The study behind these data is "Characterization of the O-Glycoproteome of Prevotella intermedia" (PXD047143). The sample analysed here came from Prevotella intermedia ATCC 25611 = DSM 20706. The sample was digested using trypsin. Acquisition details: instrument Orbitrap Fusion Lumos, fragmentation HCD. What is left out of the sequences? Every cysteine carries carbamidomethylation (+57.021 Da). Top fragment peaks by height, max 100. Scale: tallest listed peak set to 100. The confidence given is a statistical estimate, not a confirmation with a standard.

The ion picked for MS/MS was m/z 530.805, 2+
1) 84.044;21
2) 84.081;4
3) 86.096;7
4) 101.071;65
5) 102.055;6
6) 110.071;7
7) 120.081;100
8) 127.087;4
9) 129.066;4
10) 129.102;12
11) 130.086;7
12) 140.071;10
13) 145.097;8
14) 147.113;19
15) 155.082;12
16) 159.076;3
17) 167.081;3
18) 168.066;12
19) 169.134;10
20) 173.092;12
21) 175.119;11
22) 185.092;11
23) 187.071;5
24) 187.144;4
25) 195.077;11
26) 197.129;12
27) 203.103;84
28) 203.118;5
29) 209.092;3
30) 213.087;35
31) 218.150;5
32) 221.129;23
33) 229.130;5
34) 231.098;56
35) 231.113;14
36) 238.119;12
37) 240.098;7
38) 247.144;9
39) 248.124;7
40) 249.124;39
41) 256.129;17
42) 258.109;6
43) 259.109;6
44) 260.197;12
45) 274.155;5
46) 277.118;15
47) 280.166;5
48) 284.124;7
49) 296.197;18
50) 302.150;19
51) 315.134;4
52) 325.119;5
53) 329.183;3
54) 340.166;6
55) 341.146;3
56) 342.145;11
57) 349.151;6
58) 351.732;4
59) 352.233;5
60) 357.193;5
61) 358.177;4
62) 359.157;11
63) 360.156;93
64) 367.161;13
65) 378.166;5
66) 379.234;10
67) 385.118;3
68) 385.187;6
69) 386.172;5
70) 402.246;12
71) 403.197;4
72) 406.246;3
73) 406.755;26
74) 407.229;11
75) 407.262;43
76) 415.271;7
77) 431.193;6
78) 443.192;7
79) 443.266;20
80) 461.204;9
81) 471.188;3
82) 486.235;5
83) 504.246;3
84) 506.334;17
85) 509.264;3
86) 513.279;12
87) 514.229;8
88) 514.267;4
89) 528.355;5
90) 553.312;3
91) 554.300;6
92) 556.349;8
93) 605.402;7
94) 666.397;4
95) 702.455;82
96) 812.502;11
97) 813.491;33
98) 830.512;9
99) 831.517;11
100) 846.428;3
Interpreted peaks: Imm-F (120.081), a2+ (203.103), y6+ (702.455), Imm-Q (101.071), b2+ (231.098), y3+ (407.262), b2-H2O+ (213.087), y7-NH3+ (813.491), Imm-E-H2O (84.044), internal-PVVF (443.266), y1+ (147.113), internal-PVV (296.197), y4+ (506.334), y2+ (260.197), y1-H2O+ (129.102), b3+ (359.157), y7+ (830.512), internal-PVVFL (556.349), y1-NH3+ (130.086), y5+ (605.402), Imm-L/I (86.096), Imm-E (102.055), y6++ (351.732), Imm-K-NH3 (84.081), b3-H2O+ (341.146)
Peptide: TEQPVVFLK (99%)
Mods: none
Elemental formula: C50H81N11O14
Theoretical neutral mass: 1059.5964 Da
Matched intensity: 49%
Cleavages seen: 7 of 8
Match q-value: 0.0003